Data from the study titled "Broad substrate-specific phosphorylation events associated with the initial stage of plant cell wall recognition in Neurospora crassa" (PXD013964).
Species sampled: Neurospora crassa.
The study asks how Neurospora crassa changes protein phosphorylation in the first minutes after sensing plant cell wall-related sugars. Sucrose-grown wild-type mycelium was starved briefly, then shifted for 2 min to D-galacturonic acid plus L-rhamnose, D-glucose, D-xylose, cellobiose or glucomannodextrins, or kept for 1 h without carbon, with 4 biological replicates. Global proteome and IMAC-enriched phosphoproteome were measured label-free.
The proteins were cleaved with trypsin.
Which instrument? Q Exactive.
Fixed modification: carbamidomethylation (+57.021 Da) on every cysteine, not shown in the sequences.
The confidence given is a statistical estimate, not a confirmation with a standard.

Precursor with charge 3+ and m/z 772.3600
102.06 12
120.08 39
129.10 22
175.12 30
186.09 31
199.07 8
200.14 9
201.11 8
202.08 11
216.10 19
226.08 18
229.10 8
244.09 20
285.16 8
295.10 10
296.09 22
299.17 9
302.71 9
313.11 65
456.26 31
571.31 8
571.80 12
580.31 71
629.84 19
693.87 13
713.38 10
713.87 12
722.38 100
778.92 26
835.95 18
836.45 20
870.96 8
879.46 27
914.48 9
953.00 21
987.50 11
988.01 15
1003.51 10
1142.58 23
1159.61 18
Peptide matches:
* NES(ph)FSNIGQVPMFATRPPSR	confident
Modifications: phosphorylation on S3
Elemental formula: C97H152N29O33PS
Matched intensity: 88%
Bond coverage: 11 of 19
Protein match: Glycerol-3-phosphate O-acyltransferase (NCU05985, Q7S211)
Order not shown by the fragments: N1-E2, P11-R16, P17-S19
Peak identities:
m/z 722.38: y(13) 2+
m/z 580.31: y(10) 2+
m/z 313.11: b(3)-H3PO4
m/z 120.08: Imm-F
m/z 186.09: internal-GQ
m/z 456.26: y(4)
m/z 175.12: y(1)
m/z 879.46: y(16) 2+
m/z 778.92: y(14) 2+
m/z 1142.58: y(10)-NH3
m/z 953.00: y(17) 2+
m/z 244.09: b(2)
m/z 836.45: y(15) 2+ 13C
m/z 629.84: y(11) 2+
m/z 216.10: a(2)
m/z 226.08: b(2)-H2O
m/z 835.95: y(15) 2+
m/z 1159.61: y(10)
m/z 988.01: y(18)-H3PO4 2+ 13C
m/z 693.87: y(12) 2+
m/z 571.80: y(10)-NH3 2+
m/z 713.87: y(13)-NH3 2+
m/z 102.06: Imm-E
m/z 202.08: internal-SN
m/z 987.50: y(18)-H3PO4 2+
m/z 713.38: y(13)-H2O 2+
m/z 914.48: y(8)-NH3
m/z 299.17: internal-IGQ
m/z 571.31: y(10)-H2O 2+
m/z 285.16: internal-NIG
m/z 229.10: internal-PM
m/z 201.11: internal-PM-CO